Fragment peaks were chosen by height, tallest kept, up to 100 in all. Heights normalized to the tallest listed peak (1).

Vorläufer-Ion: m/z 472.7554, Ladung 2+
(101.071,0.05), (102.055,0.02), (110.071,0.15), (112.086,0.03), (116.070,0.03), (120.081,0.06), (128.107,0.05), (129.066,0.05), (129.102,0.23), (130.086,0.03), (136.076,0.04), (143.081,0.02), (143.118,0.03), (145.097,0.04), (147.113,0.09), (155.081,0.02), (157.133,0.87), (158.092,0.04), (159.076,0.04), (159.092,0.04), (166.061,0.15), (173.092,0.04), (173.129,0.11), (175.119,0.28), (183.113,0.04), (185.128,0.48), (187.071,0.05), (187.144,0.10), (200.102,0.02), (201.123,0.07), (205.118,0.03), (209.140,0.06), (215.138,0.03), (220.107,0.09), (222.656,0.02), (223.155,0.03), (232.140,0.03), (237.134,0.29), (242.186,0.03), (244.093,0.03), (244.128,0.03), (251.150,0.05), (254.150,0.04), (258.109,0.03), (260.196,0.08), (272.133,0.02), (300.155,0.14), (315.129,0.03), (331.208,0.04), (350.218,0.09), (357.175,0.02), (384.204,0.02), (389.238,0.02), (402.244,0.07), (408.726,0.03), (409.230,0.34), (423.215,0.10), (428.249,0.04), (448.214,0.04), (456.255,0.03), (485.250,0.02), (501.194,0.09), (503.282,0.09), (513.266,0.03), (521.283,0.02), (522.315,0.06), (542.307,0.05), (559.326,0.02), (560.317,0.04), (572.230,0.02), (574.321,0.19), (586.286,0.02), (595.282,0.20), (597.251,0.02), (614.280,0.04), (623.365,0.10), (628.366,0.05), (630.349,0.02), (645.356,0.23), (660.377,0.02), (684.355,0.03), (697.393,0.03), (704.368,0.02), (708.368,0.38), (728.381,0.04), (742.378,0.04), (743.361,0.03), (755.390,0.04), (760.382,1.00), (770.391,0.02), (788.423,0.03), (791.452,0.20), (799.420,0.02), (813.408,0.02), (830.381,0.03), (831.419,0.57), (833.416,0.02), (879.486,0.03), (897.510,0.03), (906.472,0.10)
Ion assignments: y_1 at 147.113; y_2 at 260.196; y_3 at 389.238; y_4 at 503.282; y_5 at 574.321; y_6 at 645.356; y_7 at 760.382; y_8 at 831.419; b_2 at 185.128; b_3 at 300.155; y_1-H2O at 129.102; y_1-NH3 at 130.086; y_2-H2O at 242.186; y_7-H2O at 742.378; y_7-NH3 at 743.361; y_8-H2O at 813.408; a_2 at 157.133; AA internal at 143.081; AD-CO internal at 159.076; AD internal at 187.071; NE internal at 244.093; ADA internal at 258.109; ANE internal at 315.129; NEL internal at 357.175; immonium E at 102.055
Suggested sequence: LADAANELK, firm, 99%
Bonds covered: 8 of 8; Neutral mass: 943.496 Da; Stretches of unproven order: none
Apparently also in the isolation window: FVHTLNGSGTAVGR (3+), giving y_1 at 175.119; y_2 at 232.140; y_3 at 331.208; b_3 at 384.204; y_4 at 402.244; b_4 at 485.250; y_6 at 560.317; y_8 at 704.368

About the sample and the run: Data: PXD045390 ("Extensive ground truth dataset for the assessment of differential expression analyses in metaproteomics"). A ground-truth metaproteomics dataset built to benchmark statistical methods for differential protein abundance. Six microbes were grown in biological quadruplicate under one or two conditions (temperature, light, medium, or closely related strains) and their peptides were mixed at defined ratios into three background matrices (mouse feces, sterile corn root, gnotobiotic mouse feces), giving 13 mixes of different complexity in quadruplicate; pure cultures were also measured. The digesting enzyme was trypsin. Mass spectrometer: Orbitrap Exploris 480. Fragmentation method: HCD.